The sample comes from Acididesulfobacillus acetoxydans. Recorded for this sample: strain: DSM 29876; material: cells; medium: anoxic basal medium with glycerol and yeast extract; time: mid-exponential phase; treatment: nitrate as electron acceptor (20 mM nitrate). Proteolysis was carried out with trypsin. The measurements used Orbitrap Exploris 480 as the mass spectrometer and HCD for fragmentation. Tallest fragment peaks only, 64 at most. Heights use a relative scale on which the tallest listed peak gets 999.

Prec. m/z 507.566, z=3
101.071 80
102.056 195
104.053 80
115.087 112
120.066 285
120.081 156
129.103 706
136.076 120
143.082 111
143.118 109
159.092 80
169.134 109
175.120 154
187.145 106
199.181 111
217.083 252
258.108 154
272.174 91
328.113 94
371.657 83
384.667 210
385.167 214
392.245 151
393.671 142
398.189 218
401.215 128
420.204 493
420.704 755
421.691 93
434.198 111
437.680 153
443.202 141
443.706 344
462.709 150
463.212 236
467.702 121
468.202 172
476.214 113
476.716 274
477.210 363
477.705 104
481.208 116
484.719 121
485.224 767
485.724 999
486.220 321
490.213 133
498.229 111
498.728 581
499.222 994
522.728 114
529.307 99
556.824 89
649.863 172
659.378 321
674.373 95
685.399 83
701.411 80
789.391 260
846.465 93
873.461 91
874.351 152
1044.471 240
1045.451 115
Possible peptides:
  KRDDEDDLGIEDT 90%
Formula: C60H97N17O29; Calculated mass: 1519.6638 Da; Intensity explained: 19%; Backbone bonds with an ion: 3 of 12; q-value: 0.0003; Source protein: Spore_ytfJ: sporulation protein YtfJ (DEACI_2572, A0A8S0X5Z0); Protein positions: 134-146; Order taken from the database: K1-D7, L8-G9, I10-D12
Annotation:
- 102.056: y1-H2O
- 120.066: y1
- 217.083: y2-H2O
- 371.657: b6-NH3^2+
- 437.680: b7^2+
- 477.210: y4
- 485.224: b8-H2O^2+
- 498.229: b4-NH3
- 522.728: b9^2+
- 874.351: b7
- 1044.471: b9